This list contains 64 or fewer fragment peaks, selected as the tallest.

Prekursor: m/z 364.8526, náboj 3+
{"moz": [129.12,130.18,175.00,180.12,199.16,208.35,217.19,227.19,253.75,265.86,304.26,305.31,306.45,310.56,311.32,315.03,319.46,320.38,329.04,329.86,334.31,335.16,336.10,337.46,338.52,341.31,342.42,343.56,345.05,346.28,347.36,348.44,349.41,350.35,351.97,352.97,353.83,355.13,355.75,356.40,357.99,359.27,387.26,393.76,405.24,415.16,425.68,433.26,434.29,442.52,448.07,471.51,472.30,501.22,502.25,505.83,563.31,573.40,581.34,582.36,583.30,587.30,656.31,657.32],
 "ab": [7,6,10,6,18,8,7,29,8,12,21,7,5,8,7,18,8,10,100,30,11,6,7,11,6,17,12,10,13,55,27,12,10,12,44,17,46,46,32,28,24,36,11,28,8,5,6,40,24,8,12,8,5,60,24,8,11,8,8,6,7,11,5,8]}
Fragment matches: 175.00 is y1, 359.27 is y3, 180.12 is y3++, 563.31 is y5, 346.28 is y6++, 265.86 is b5++, 587.30 is b6, 227.19 is b2-NH3
Peptide call: KDSAQGFPSR - 99%
Monoisotopic mass: 1091.5360 Da | Share of listed intensity explained: 15% | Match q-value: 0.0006 | Protein match: Protein piccolo (Pclo, Q9QYX7) | Organism: Mus musculus | Precursor neutral mass: 1091.536 Da

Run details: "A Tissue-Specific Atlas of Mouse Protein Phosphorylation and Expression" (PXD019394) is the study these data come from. Derived from Mus musculus. Tissue protein extracts separated by SDS-PAGE (65 µg), gel slices digested in-gel with trypsin; phosphopeptides enriched by SCX fractionation and IMAC; LC-MS/MS on LTQ-Velos-Orbitrap. The sample: run type: fraction series; material: brain; extract: whole proteome, in-gel tryptic digest; fraction: 1. The peptides come from proteins digested with trypsin. Fragmentation used: CID. Fragment m/z values are accurate only to about 0.5.